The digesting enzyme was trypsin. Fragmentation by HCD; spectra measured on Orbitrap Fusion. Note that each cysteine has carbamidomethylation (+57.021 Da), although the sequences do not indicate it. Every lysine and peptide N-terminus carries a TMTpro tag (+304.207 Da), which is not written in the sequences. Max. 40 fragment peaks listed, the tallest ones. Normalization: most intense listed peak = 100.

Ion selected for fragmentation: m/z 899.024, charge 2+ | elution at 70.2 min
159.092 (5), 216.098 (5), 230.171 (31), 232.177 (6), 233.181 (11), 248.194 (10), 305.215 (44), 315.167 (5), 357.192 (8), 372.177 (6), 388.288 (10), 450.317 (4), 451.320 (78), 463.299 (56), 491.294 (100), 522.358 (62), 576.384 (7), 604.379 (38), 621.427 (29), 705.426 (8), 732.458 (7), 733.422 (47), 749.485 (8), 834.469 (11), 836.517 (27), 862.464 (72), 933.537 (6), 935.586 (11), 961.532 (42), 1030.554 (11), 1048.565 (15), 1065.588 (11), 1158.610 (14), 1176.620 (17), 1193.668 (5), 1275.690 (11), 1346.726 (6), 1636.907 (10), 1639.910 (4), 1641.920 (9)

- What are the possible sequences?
  #1 WLEEVSQVAK (very strong)

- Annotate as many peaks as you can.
  m/z 491.294: b1
m/z 451.320: y1
m/z 862.464: b4
m/z 522.358: y2
m/z 463.299: a1
m/z 733.422: b3
m/z 305.215: intact tag
m/z 961.532: b5
m/z 604.379: b2
m/z 621.427: y3
m/z 836.517: y5
m/z 1176.620: b7
m/z 1048.565: b6
m/z 1158.610: b7-18
m/z 1275.690: b8
m/z 834.469: a4
m/z 1030.554: b6-18
m/z 935.586: y6
m/z 749.485: y4
m/z 705.426: a3
m/z 732.458: y4-17
m/z 576.384: a2
m/z 933.537: a5
m/z 372.177: internal-LEE
m/z 1346.726: b9
m/z 216.098: internal-SQ
m/z 1193.668: y8
m/z 159.092: immonium W
m/z 315.167: internal-VSQ

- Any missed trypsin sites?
  No site was missed.

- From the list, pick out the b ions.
  b1, b2, b3, b4, b5, b6, b7, b8 and b9.

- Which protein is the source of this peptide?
  Numb-like protein (Numbl, A1L1I3), residues 416 to 425.

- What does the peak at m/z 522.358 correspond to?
  Identity of m/z 522.358: y2 - the last 2 residues (AK), charge 1+.